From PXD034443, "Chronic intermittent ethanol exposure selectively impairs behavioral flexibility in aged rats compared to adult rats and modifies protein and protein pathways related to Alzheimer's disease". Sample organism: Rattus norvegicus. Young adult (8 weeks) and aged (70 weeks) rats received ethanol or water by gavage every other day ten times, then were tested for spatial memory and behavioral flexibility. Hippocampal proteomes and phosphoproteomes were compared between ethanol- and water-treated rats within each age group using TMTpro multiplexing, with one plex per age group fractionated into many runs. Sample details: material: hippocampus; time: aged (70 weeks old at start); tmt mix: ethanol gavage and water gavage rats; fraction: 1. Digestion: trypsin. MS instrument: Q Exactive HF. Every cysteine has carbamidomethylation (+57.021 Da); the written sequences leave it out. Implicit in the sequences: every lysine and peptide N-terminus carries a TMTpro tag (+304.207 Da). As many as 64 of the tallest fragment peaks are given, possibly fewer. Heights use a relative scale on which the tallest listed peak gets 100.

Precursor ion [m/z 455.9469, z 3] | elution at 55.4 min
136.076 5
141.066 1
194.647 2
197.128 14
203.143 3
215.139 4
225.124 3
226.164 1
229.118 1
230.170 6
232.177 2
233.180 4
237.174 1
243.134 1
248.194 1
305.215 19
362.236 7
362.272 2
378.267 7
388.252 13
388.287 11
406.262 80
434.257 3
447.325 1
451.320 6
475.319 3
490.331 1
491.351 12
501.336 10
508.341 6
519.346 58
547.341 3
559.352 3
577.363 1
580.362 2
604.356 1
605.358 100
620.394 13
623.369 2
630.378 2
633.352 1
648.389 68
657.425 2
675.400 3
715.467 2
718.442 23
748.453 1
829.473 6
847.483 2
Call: TIELD(-h2o)GK (probable)
Chemical formula: C49[13C]14H106N10[15N]4O18
Precursor mass error: +2.1 ppm
Cleavages seen: 6 of 6
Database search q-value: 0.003
Assigned peaks: 215.139 -> internal IE-CO | 225.124 -> internal IE-H2O | 226.164 -> y1++ | 243.134 -> internal IE | 305.215 -> whole tag | 378.267 -> a1 | 406.262 -> b1 | 451.320 -> y1 | 490.331 -> y2-H2O | 491.351 -> a2 | 501.336 -> b2-H2O | 508.341 -> y2 | 519.346 -> b2 | 605.358 -> y3 | 620.394 -> a3 | 630.378 -> b3-H2O | 648.389 -> b3 | 718.442 -> y4 | 829.473 -> y5-H2O | 847.483 -> y5